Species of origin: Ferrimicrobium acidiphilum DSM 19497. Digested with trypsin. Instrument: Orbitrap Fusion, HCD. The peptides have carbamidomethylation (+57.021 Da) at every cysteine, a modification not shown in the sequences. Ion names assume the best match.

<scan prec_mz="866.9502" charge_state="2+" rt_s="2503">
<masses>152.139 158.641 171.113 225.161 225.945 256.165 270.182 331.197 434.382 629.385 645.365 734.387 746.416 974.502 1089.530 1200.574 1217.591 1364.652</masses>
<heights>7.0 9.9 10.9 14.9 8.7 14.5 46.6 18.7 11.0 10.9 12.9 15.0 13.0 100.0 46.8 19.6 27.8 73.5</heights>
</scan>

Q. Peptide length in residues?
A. The peptide has 16 residues.

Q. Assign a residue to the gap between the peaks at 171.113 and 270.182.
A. Observed 99.069, residue mass 99.068, matched to valine (V).

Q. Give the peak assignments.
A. 171.113 b2, 256.165 internal-GVV, 270.182 b3, 331.197 y3, 645.365 y6, 746.416 y7, 974.502 y9, 1089.530 y10, 1200.574 y11-NH3, 1217.591 y11, 1364.652 y12

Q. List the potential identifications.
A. IGVVFQDPMTSLNPSK
P(correct): 0.99

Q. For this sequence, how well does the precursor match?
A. Theory gives m/z 866.9506; the error is then -0.4 ppm.